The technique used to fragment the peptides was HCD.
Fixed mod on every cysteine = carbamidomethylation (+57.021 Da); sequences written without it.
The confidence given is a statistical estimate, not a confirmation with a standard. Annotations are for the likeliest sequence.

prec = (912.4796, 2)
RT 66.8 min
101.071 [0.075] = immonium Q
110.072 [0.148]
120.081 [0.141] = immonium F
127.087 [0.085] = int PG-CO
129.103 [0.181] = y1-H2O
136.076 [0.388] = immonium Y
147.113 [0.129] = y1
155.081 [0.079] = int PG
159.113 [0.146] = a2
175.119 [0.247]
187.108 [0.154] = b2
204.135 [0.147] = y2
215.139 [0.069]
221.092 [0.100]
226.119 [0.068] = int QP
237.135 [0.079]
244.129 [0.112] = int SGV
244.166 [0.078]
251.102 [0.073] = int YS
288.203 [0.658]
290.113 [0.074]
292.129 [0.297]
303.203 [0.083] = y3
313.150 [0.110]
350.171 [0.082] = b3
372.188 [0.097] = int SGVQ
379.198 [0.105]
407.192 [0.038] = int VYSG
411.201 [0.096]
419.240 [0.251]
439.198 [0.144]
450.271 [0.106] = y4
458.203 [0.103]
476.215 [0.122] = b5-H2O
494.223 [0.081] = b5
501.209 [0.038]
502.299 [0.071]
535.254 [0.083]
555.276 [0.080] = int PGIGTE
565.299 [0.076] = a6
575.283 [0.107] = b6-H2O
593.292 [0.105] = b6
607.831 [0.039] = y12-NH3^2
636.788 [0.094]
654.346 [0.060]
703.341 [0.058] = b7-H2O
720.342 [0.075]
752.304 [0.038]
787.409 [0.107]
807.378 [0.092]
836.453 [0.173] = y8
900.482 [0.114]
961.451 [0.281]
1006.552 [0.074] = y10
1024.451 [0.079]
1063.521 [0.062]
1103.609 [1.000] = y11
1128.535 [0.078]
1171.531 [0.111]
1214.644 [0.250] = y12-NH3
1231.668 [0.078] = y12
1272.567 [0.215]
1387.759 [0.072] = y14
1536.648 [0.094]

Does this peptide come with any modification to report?
No, none to report.

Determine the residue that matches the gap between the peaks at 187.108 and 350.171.
The gap equals 163.063 and corresponds to tyrosine (Y), which has a residue mass of 163.063.

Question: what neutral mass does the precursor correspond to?
Using (m/z − 1.00728) × 2, the mass is 1822.945 Da.

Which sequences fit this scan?
SVYSGVQPGIGTEVFVGK - very strong

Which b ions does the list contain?
b2, b3, b5 and b6.